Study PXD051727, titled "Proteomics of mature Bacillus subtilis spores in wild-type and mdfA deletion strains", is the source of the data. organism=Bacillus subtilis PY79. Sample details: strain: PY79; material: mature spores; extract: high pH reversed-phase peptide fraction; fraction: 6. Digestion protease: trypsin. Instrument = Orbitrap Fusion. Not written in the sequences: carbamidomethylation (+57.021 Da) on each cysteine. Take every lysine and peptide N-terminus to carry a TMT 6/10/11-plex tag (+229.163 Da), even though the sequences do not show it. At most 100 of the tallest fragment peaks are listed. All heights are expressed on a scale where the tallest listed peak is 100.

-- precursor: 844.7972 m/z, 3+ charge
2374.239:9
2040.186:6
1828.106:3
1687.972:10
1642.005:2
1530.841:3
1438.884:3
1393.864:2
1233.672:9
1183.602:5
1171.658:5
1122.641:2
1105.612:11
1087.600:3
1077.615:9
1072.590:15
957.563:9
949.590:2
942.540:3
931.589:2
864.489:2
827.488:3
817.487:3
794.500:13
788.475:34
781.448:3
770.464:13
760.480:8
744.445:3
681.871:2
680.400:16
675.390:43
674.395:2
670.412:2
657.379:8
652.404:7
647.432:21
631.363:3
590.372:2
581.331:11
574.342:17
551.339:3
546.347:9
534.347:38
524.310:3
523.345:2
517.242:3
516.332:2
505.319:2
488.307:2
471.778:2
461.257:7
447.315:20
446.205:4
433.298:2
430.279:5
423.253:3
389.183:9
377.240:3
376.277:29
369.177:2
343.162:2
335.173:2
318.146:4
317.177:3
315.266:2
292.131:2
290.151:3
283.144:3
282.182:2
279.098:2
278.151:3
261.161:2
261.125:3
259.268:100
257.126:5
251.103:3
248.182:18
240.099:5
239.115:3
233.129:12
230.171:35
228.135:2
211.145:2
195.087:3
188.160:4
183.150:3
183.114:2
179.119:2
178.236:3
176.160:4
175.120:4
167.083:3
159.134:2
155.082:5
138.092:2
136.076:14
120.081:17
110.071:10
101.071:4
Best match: GSSLTLGPYQQVDYFLSAK
Confidence: 99%
Modified residues: only the fixed ones; Monoisotopic mass: 2531.3677 Da; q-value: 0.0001; Source protein: Uncharacterized protein YocN (yocN, O34855); Taxon: Bacillus subtilis; Precursor neutral mass: 2531.370 Da; Order not fixed by the main ion series: G1-S3, G7-Y9
Labelled peaks: 675.39 b5+ | 534.35 y3+ | 230.17 whole tag | 788.48 b6+ | 376.28 y1+ | 647.43 y4+ | 447.32 y2+ | 574.34 b4+ | 120.08 imm F | 1072.59 y7+ | 136.08 imm Y | 794.50 y5+ | 770.46 b6-H2O+ | 233.13 internal PY-CO | 1105.61 b9+ | 389.18 internal PYQ | 1077.62 a9+ | 957.56 y6+ | 546.35 a4+ | 1233.67 b10+ | 657.38 b5-H2O+ | 760.48 a6+ | 461.26 b3+ | 257.13 internal QQ | 1171.66 y8+ | 155.08 internal GP | 101.07 imm Q | 446.21 internal GPYQ | 318.15 internal GPY | 261.13 internal PY | 251.10 internal DY-CO | 1087.60 b9-H2O+ | 827.49 b7-H2O+ | 517.24 internal PYQQ | 228.14 internal QV | 343.16 internal QVD | 516.33 y3-H2O+ | 279.10 internal DY | 292.13 internal YQ | 261.16 internal FL